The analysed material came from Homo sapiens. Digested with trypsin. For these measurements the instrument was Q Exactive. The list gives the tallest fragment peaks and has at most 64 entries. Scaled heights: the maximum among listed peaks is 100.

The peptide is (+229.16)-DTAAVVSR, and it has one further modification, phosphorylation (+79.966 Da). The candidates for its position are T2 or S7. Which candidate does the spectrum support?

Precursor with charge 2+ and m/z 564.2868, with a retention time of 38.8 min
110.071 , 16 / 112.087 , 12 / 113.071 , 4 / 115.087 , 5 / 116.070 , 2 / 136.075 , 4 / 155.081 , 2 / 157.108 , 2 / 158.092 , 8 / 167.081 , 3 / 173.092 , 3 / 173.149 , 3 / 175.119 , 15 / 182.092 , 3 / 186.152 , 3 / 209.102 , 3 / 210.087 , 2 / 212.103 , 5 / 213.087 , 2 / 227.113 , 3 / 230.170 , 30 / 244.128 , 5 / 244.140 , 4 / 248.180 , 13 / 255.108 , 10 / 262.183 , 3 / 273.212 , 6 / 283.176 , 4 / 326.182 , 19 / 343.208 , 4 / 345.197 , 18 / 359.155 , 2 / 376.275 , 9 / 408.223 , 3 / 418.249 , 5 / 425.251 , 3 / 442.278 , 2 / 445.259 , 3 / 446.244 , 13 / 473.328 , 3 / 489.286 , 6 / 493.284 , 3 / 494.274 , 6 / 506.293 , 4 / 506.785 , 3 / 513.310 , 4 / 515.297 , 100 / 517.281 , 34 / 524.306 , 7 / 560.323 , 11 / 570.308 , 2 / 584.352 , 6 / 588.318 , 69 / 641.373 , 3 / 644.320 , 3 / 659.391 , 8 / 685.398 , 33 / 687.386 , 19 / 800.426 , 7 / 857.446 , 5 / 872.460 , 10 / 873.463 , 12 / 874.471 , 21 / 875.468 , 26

The modification lies on S7, hence (+229.16)-DTAAVVS(+79.97)R. S7, not T2, is consistent with b3 at 517.281, b4 at 588.318 and b5 at 687.386.

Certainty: 99%
Ions assigned: R-NH3 immonium at 112.087, internal-TA-H2O at 155.081, y1-H2O at 157.108, y1-NH3 at 158.092, internal-TA at 173.092, y1 at 175.119, tag ion at 230.170, internal-TAA at 244.128, y2-H3PO4 at 244.140, y3-H3PO4 at 343.208, b1 at 345.197, a2 at 418.249, y4-H3PO4 at 442.278, b2 at 446.244, a3 at 489.286, y5-H3PO4 at 513.310, p-H3PO4^2+ at 515.297, b3 at 517.281, a4 at 560.323, b4-H2O at 570.308, y6-H3PO4 at 584.352, b4 at 588.318, a5 at 659.391, y7-H3PO4 at 685.398, b5 at 687.386